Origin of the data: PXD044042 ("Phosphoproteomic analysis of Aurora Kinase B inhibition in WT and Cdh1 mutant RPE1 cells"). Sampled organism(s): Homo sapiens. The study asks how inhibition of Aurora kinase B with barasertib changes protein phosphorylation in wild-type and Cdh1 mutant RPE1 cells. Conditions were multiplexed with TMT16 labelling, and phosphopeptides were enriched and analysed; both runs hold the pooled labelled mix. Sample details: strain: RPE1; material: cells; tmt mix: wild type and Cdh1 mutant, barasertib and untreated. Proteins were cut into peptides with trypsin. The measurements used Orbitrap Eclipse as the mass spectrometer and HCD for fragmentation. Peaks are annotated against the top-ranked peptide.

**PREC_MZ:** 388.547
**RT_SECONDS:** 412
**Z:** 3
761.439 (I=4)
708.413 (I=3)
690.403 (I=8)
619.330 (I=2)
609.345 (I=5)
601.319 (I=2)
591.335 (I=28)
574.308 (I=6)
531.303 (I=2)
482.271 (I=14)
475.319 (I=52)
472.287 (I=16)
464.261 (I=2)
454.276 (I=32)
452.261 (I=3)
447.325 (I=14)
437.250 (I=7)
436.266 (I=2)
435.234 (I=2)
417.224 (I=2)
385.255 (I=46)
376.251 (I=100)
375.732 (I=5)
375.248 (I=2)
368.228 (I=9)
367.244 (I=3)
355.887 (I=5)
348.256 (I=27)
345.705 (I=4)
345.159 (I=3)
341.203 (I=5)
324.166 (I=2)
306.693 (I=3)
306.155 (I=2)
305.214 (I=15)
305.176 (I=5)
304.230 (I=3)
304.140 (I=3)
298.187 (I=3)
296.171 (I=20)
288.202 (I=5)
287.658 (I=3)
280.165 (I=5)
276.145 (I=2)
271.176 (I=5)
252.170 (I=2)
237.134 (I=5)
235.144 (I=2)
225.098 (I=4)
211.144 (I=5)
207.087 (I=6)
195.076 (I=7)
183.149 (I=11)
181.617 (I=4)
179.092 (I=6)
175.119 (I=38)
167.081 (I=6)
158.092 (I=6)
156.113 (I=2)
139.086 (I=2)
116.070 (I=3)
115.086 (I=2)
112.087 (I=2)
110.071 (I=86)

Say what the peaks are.
175.119: y1 +R
288.202: y2 +I
385.255: y3 +P
345.159: y5^2 +HS[+79.9663]
376.251: b1 +[+304.2071]-A
475.319: b2 +V
306.693: b3^2 +H
158.092: y1-NH3
271.176: y2-NH3
367.244: y3-H2O
368.228: y3-NH3
454.276: y4-H3PO4
591.335: y5-H3PO4
296.171: y5-H3PO4^2
690.403: y6-H3PO4
345.705: y6-H3PO4^2
341.203: b4-H3PO4^2
348.256: a1
447.325: a2
355.887: p-H3PO4^3
183.149: int PI-CO
211.144: int PI
237.134: int VH
110.071: imm H
112.087: imm R-NH3
305.214: cleaved tag

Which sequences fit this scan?
[+304.2071]-AVHS[+79.9663]PIR (secure)

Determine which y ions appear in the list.
y1, y2, y3 and y5.

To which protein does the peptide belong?
[F-actin]-monooxygenase MICAL3 (MICAL3, Q7RTP6), residues 1218 to 1224.